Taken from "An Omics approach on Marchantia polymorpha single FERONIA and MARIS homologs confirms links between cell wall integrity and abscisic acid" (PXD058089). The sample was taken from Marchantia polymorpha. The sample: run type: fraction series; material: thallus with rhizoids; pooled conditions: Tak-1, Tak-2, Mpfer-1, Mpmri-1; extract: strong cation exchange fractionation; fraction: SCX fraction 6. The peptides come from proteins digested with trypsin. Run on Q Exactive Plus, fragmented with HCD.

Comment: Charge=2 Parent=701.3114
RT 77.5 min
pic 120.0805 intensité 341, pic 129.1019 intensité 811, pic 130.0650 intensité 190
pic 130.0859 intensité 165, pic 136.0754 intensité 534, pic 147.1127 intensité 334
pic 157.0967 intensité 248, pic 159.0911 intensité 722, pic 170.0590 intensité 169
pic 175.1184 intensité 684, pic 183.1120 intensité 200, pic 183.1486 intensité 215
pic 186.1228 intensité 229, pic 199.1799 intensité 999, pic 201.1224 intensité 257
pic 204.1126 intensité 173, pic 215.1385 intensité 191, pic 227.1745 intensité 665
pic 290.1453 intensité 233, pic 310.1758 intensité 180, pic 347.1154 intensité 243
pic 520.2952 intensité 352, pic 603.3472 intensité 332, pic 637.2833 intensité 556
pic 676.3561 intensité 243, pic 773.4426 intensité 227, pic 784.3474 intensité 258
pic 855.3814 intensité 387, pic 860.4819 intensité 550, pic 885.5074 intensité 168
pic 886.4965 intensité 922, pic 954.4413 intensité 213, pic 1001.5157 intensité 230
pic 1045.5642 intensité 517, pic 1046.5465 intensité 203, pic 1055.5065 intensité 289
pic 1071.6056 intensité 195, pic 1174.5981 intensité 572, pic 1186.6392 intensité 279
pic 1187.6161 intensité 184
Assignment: WC[Carbamidomethyl]TVAFPDDYK
How sure: 99%
Modifications: carbamidomethylation on C2
Monoisotopic mass: 1400.6071 Da
Precursor mass error: +0.8 ppm
Bond coverage: 7 of 10
Peak identities:
mz,ion
147.1127,y1
310.1758,y2
637.2833,y5
784.3474,y6
855.3814,y7
954.4413,y8
1055.5065,y9
347.1154,b2
129.1019,y1-18
130.0859,y1-17
120.0805,immonium F
136.0754,immonium Y
159.0911,immonium W